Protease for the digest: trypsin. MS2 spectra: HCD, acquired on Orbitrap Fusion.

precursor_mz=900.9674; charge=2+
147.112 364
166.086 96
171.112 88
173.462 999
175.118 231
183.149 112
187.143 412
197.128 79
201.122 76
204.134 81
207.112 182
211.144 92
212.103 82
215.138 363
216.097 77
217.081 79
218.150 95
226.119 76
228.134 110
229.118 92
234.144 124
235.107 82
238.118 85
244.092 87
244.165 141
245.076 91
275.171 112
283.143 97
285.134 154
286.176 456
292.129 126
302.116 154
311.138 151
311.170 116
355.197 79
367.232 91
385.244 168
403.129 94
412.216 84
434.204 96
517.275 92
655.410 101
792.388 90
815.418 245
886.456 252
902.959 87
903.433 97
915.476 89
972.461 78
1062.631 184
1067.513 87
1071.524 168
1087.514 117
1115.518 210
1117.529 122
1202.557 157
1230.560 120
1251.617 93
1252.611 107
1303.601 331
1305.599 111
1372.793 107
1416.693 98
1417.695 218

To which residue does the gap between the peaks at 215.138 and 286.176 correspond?
The gap equals 71.038 and corresponds to alanine (A), which has a residue mass of 71.037.

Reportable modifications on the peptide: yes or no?
No, there is none to report.

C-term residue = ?
That is arginine (R).

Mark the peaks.
175.118 (y1); 187.143 (a2); 197.128 (b2-18); 215.138 (b2); 226.119 (APG internal); 244.092 (GDA internal); 286.176 (b3); 367.232 (b4-18); 385.244 (b4); 815.418 (y8); 886.456 (y9); 915.476 (b10); 1115.518 (y12); 1202.557 (y13); 1303.601 (y14); 1416.693 (y15)

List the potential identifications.
TIAVLTSGGDAPGMNAAVR (high)

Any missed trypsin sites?
No site was missed.

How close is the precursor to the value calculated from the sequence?
The expected m/z is 900.9673, making the error +0.1 ppm.